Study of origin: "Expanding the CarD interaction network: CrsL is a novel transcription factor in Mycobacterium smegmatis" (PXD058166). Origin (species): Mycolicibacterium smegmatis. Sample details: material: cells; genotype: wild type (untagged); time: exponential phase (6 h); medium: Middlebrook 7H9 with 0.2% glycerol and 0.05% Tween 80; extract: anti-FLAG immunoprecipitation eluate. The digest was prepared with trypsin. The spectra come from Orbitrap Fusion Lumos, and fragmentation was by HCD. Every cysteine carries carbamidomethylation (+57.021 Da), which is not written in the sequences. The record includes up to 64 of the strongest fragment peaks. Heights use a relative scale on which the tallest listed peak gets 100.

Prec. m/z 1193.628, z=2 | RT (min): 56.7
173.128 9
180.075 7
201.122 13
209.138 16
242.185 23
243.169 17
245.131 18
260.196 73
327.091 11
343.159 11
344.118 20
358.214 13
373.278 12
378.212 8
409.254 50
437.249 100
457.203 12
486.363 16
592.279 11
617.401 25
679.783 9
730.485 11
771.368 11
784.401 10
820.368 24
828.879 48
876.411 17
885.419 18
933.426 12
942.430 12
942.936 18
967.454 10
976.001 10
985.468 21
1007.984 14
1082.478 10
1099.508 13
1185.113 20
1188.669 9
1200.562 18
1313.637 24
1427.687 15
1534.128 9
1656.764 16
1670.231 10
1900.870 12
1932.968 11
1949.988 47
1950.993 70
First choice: SIVHPSYNSNTLNNDIMLIKL
Probability: 99%
Share of listed intensity explained: 87%
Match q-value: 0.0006
Protein: Serine protease 1 (PRSS1, P00760)
Location: 93-113
Residues whose order the peaks leave open: S1-I2, V3-H4, P5-Y7, N8-S9, K20-L21
Fragment matches:
173.13	a(2)
201.12	b(2)
242.19	y(2)-H2O
243.17	y(2)-NH3
245.13	int IM
260.20	y(2)
343.16	int NDI
344.12	int NND
358.21	int IML
373.28	y(3)
409.25	a(4)
437.25	b(4)
457.20	int LNND
486.36	y(4)
617.40	y(5)
730.49	y(6)
771.37	b(14) 2+
784.40	b(7)
820.37	b(15)-NH3 2+
828.88	b(15) 2+
876.41	b(16)-H2O 2+
885.42	b(16) 2+
942.43	b(17)-NH3 2+
942.94	b(17)-NH3 2+ iso1
967.45	b(9)-H2O
985.47	b(9)
1082.48	b(10)-NH3
1099.51	b(10)
1185.11	precursor-NH3 2+
1200.56	b(11)
1313.64	b(12)
1427.69	b(13)
1656.76	b(15)
1900.87	b(17)
1932.97	y(17)-NH3
1949.99	y(17)
1950.99	y(17) iso1